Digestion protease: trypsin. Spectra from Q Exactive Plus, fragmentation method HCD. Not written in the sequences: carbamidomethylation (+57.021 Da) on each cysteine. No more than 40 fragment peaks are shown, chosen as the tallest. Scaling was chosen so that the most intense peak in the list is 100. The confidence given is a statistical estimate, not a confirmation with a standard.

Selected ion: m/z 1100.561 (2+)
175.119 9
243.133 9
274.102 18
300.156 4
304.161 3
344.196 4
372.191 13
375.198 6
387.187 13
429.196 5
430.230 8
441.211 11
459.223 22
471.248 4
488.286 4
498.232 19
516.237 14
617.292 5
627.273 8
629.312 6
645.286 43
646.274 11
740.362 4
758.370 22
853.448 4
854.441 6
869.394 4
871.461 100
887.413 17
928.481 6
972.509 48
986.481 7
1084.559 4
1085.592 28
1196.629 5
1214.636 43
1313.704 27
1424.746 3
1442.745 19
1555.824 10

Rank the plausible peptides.
[Gln->pyro-Glu]-QFLSGELEVELTPQGTLAER (confident)

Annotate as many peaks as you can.
y1 175.119, internal EL 243.133, internal SGE 274.102, internal GEL 300.156, y2 304.161, a3 344.196, b3 372.191, y3 375.198, internal LSGE 387.187, internal GELE 429.196, b4-H2O 441.211, b4 459.223, internal ELEV 471.248, y4 488.286, b5-H2O 498.232, a6 617.292, b6-H2O 627.273, b6 645.286, b7-H2O 740.362, b7 758.370, y8-H2O 853.448, y8-NH3 854.441, b8-H2O 869.394, y8 871.461, b8 887.413, y9 972.509, b9 986.481, y10 1085.592, y11-H2O 1196.629, y11 1214.636, y12 1313.704, y13-H2O 1424.746, y13 1442.745, y14 1555.824

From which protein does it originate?
Succinyl-CoA:3-ketoacid coenzyme A transferase 1, mitochondrial (Oxct1, Q9D0K2), residues 125 to 144.

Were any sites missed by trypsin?
It has none.

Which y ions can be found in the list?
y1, y2, y3, y4, y8, y9, y10, y11, y12, y13 and y14.

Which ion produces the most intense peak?
Ion y8 is the peak at m/z 871.461: the last 8 residues (PQGTLAER), charge 1+.